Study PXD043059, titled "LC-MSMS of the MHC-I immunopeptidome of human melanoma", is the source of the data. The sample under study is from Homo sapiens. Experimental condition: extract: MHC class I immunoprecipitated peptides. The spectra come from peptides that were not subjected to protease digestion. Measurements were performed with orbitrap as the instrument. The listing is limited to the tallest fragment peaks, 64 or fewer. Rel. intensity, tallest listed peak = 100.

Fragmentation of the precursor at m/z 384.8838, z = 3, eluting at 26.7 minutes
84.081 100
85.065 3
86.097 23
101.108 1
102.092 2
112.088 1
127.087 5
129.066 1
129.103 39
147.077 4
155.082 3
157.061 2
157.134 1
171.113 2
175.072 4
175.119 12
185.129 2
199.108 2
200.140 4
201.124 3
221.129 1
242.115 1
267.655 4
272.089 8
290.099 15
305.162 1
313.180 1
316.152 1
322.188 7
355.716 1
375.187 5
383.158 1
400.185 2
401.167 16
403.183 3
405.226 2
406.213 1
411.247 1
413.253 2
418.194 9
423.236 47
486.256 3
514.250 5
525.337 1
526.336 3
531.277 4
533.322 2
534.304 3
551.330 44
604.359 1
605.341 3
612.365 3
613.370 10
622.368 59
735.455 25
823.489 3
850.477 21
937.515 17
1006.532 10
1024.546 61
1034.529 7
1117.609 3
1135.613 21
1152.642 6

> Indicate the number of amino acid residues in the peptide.
A total of 10 residues.

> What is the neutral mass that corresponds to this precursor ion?
M = (m/z − 1.00728) × 3 = 1151.630 Da.

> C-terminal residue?
It is arginine (R).

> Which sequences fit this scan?
KSSDIAKTFR 99%

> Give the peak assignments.
175.12	y_1 +R
322.19	y_2 +F
423.24	y_3 +T
551.33	y_4 +K
622.37	y_5 +A
735.46	y_6 +I
850.48	y_7 +D
937.52	y_8 +S
1024.55	y_9 +S
418.19	b_4
531.28	b_5 +I
305.16	y_2-NH3
405.23	y_3-H2O
406.21	y_3-NH3
533.32	y_4-H2O
534.30	y_4-NH3
267.66	y_4-NH3++
604.36	y_5-H2O
605.34	y_5-NH3
1006.53	y_9-H2O
199.11	b_2-NH3
400.19	b_4-H2O
401.17	b_4-NH3
514.25	b_5-NH3
101.11	a_1
1152.64	precursor
147.08	internal SS-CO
157.06	internal SS-H2O
157.13	internal IA-CO
175.07	internal SS
185.13	internal IA
200.14	internal AK
272.09	internal SSD-H2O
290.10	internal SSD
316.15	internal SDI
403.18	internal SSDI
84.08	imm K-NH3
86.10	imm L/I
112.09	imm R-NH3

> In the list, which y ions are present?
y1, y2, y3, y4, y5, y6, y7, y8 and y9.

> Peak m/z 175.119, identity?
At m/z 175.119: y_1, corresponding to the last residue (R), charge 1+.